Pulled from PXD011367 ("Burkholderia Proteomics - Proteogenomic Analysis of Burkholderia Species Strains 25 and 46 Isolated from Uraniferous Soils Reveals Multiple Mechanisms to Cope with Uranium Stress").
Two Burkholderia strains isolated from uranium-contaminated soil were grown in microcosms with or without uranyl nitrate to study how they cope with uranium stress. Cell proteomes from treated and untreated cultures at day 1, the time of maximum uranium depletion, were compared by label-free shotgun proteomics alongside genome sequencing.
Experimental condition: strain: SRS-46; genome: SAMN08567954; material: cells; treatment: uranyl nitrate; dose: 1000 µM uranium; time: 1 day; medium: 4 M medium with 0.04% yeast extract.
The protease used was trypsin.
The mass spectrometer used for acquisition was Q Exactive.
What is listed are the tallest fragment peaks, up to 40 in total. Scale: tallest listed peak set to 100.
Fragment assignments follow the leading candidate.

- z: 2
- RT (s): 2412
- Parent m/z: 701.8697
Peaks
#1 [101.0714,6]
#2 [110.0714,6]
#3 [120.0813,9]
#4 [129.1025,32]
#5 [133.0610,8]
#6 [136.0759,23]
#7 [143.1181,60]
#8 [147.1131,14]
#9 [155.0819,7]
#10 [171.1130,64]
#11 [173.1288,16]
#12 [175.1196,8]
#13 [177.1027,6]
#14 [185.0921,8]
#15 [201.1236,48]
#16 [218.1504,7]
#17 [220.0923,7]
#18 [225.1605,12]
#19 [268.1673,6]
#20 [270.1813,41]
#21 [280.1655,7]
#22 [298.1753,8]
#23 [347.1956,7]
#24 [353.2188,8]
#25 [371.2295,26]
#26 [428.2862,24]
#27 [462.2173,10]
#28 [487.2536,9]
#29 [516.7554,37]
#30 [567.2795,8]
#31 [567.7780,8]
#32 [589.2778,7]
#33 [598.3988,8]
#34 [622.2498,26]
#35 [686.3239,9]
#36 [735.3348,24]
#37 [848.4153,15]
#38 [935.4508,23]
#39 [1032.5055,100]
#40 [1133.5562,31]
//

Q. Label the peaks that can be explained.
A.
m/z 1032.5055: y9
m/z 171.1130: b2
m/z 143.1181: a2
m/z 201.1236: int. VT
m/z 270.1813: b3
m/z 516.7554: y9++
m/z 129.1025: y1-H2O
m/z 1133.5562: y10
m/z 371.2295: b4
m/z 622.2498: y5
m/z 735.3348: y6
m/z 935.4508: y8
m/z 173.1288: int. VT-CO
m/z 848.4153: y7
m/z 147.1131: y1
m/z 462.2173: y4
m/z 567.7780: y10++ isotope
m/z 298.1753: int. VTP
m/z 353.2188: b4-H2O
m/z 185.0921: int. PS
m/z 567.2795: y10++
m/z 280.1655: int. VTP-H2O
m/z 347.1956: y3

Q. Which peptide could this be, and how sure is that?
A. GIVTPSLLC[+57.0215]DAEK (99%)

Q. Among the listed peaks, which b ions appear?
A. b2, b3 and b4.

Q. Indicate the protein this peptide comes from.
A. Ubiquinone/menaquinone biosynthesis C-methyltransferase UbiE (ubiE, A0AAQ0JN74, Burkholderia cepacia), residues 107 to 119 (shared; other genes: 2).

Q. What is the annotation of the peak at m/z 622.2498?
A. What appears at m/z 622.2498 is y5, namely the last 5 residues (CDAEK), charge 1+.

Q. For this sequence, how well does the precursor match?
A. +5.3 ppm, based on a calculated m/z of 701.8660.